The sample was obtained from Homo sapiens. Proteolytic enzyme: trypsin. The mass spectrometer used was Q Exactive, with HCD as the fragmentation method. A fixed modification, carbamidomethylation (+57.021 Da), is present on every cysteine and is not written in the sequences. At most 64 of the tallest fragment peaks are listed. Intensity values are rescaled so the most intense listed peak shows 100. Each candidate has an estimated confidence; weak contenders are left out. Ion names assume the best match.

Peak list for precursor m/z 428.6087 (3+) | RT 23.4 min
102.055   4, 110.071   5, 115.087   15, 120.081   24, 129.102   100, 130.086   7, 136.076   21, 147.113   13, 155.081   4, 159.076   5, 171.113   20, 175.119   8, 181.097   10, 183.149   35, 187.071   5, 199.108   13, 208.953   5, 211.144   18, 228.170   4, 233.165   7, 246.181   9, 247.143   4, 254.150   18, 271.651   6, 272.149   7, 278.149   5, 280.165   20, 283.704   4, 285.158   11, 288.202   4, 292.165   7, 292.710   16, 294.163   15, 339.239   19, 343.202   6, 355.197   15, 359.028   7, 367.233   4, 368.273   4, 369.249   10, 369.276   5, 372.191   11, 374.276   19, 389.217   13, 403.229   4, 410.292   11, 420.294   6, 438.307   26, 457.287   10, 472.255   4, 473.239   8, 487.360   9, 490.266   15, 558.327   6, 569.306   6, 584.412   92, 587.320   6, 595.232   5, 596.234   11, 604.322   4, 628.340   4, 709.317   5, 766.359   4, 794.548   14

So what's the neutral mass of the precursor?
Multiplying (m/z − 1.00728) by 3 gives a neutral mass of 1282.804 Da.

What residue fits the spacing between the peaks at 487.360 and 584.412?
Delta = 97.052; match: proline (P) (residue mass 97.053).

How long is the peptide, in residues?
Residue count: 11.

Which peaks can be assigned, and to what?
  129.102 y1-H2O
  130.086 y1-NH3
  136.076 immonium Y
  147.113 y1
  228.170 y2-H2O
  246.181 y2
  285.158 b5-H2O^2
  292.165 b2
  292.710 y5^2
  294.163 b5^2
  339.239 int PIK
  372.191 b3-NH3
  374.276 y3
  389.217 b3
  438.307 int PIKV
  472.255 b4-H2O
  473.239 b4-NH3
  487.360 y4
  490.266 b4
  569.306 b5-H2O
  584.412 y5
  587.320 b5
  794.548 y7

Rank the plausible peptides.
YKPTPIPIKVK
Reliability: 99%
Other candidates: n/a

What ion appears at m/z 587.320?
Assignment for m/z 587.320: b5, i.e. the first 5 residues (YKPTP), charge 1+.

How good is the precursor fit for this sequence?
We calculate m/z 428.6077, so the error is +2.3 ppm.